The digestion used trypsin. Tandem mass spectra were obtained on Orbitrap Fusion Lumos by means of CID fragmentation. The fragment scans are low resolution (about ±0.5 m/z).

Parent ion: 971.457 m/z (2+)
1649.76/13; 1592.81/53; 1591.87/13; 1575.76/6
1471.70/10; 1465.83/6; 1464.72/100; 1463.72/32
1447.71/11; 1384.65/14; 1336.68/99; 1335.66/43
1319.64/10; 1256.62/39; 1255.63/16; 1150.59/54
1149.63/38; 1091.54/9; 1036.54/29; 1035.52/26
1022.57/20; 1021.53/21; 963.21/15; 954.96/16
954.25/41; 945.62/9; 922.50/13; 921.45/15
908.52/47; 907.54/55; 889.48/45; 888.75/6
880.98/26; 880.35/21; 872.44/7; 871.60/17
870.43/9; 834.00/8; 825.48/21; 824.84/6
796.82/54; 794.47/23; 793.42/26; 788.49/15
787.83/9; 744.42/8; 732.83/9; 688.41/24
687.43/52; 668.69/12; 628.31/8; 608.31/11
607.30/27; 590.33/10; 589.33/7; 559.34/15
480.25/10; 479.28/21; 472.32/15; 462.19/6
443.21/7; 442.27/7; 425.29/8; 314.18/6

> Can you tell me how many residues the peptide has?
Length: 14 residues.

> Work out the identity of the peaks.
{"462.19": "y4-NH3", "472.32": "b2", "479.28": "y4", "559.34": "b3", "589.33": "y5-H2O", "590.33": "y5-NH3", "607.30": "y5", "608.31": "y5 iso1", "687.43": "b4", "688.41": "b4 iso1", "744.42": "b5", "793.42": "y6", "889.48": "b6-H2O", "907.54": "b6", "921.45": "y7", "1021.53": "b7", "1035.52": "y8", "1149.63": "b8", "1255.63": "y10", "1335.66": "b9", "1463.72": "b10", "1591.87": "b11"}

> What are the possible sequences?
(+229.16)-NQSQGYNQWQQGQF
How sure: firm